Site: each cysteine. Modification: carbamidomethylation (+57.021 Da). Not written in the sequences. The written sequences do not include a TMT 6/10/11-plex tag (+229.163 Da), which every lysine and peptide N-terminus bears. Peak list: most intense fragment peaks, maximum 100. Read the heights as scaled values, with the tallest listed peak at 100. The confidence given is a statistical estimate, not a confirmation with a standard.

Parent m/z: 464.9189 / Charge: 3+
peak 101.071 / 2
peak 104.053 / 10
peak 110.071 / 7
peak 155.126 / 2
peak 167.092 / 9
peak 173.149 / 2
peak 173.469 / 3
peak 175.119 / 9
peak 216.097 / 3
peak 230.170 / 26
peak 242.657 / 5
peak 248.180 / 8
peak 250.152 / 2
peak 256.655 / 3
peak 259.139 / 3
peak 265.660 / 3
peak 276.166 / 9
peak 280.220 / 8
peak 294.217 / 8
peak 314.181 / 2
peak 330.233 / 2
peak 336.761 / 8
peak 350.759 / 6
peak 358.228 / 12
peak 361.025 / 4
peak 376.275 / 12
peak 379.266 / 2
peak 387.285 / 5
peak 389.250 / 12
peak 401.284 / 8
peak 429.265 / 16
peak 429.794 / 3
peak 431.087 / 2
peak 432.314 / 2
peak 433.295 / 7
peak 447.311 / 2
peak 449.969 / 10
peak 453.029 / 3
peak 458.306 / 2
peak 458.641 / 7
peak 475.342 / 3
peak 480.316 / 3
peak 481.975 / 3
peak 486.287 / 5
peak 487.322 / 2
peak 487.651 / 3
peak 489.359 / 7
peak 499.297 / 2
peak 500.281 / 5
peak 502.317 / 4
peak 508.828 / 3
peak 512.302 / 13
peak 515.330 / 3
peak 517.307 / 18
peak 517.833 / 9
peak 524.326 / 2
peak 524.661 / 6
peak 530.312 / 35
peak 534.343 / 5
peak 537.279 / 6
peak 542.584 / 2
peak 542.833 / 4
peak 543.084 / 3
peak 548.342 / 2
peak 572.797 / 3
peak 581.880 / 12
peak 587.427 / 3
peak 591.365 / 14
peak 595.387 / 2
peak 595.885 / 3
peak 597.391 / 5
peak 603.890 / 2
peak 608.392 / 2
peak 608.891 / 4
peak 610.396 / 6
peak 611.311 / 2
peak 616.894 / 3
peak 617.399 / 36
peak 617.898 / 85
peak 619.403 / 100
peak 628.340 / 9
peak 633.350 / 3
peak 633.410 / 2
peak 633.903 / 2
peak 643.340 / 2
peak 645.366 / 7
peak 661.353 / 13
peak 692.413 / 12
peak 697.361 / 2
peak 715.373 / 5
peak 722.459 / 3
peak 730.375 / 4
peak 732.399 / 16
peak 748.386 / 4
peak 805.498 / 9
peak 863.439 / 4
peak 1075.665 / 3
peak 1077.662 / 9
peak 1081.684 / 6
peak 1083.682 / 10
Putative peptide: QATMSQQITR (prob. 99%)
Modifications: only the fixed ones
Formula: C54[13C]4H102N17[15N]O19S
Monoisotopic mass: 1391.7394 Da
Mass error: -3.2 ppm
Matched intensity: 31%
Bond coverage: 9 of 9
Source protein: Vacuolar ATP synthase subunit e-like protein (CTHT_0012830, G0S198)
Taxon: Chaetomium thermophilum
Observed mass: 1391.735 Da
Order not fixed by the main ion series: none
Fragment matches:
* 101.071 = imm Q
* 104.053 = imm M
* 175.119 = y1
* 230.170 = tag ion
* 250.152 = y4-H2O^2
* 259.139 = y2-NH3
* 276.166 = y2
* 314.181 = y5-H2O^2
* 330.233 = a1
* 358.228 = b1
* 389.250 = y3
* 429.265 = b2
* 499.297 = y4-H2O
* 500.281 = y4-NH3
* 502.317 = a3
* 512.302 = b3-H2O
* 517.307 = y4
* 530.312 = b3
* 628.340 = y5-NH3
* 643.340 = b4-H2O
* 645.366 = y5
* 661.353 = b4
* 715.373 = y6-NH3
* 730.375 = b5-H2O
* 732.399 = y6
* 748.386 = b5
* 863.439 = y7

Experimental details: Organism: Thermochaetoides thermophila. The sample: strain: CGMCC 3.17990; material: mycelium; medium: CCM medium; time: 3 days growth; temperature: 30, 50 and 55 °C mixed in one TMT set; fraction: 12. The protein sample was treated with trypsin for digestion. Spectra were acquired by HCD fragmentation; the instrument was Q Exactive Plus.